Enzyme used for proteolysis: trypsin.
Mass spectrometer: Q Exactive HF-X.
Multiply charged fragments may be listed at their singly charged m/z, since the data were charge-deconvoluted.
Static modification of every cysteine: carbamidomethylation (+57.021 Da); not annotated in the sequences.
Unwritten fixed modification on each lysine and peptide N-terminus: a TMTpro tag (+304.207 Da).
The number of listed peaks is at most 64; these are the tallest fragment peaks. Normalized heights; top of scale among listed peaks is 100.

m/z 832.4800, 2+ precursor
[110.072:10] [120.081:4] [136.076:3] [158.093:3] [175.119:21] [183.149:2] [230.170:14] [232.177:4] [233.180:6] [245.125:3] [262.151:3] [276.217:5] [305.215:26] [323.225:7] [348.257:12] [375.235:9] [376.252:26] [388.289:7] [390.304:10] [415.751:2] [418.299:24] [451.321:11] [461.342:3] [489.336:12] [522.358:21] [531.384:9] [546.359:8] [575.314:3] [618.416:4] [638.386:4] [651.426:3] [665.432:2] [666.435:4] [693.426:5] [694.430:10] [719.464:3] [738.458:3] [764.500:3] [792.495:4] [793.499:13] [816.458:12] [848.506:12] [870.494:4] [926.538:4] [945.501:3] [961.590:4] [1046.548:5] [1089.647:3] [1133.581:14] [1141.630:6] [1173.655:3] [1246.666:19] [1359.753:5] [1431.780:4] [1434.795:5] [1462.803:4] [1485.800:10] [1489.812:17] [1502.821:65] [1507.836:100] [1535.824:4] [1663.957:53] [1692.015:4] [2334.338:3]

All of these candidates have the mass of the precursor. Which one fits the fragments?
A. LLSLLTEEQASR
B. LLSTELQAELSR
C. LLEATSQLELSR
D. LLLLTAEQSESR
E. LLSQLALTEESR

Option B.

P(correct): 0.99
Ion assignments:
158.09,y1-NH3+
175.12,y1+
245.13,y2-NH3+
262.15,y2+
305.22,intact tag
375.24,y3+
390.30,a1+
418.30,b1+
531.38,b2+
575.31,y5+
618.42,b3+
719.46,b4+
816.46,y7+
848.51,b5+
945.50,y8+
961.59,b6+
1046.55,y9+
1089.65,b7+
1133.58,y10+
1246.67,y11+
1663.96,parent+